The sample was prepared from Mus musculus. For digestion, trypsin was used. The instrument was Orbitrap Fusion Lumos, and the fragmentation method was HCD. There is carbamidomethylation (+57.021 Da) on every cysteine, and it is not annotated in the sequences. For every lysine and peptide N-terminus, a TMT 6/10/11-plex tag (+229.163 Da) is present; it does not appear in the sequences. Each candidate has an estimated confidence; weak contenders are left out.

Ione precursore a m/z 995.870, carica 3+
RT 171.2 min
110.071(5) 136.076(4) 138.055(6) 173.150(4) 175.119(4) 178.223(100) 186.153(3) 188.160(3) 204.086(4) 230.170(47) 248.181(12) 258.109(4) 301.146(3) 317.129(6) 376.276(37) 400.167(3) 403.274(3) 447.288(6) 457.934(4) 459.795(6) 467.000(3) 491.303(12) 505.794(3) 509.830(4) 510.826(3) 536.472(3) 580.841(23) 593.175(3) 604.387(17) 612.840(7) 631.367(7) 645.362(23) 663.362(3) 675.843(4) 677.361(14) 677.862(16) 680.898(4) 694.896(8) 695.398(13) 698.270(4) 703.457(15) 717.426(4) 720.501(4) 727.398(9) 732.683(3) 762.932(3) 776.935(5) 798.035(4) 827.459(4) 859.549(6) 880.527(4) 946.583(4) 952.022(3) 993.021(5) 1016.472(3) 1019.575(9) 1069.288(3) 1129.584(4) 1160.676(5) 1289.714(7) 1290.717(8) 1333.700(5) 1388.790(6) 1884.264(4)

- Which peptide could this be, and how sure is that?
  EKM(+15.99)FVDEVVTGQECGVVLDK (near certain, 99%)

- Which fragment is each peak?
  230.17 is intact tag, 317.13 is int CGV, 376.28 is y1+, 491.30 is y2+, 505.79 is b4++, 604.39 is y3+, 612.84 is b6++, 677.36 is b7++, 677.86 is b7++ isotope, 703.46 is y4+, 859.55 is y6+, 946.58 is b4-CH4SO+, 1019.58 is y7+, 1160.68 is b6-CH4SO+, 1289.71 is b7-CH4SO+, 1290.72 is b7-CH4SO+ isotope, 1333.70 is y10+, 1388.79 is b8-CH4SO+

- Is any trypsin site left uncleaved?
  Missed after K2; count 1.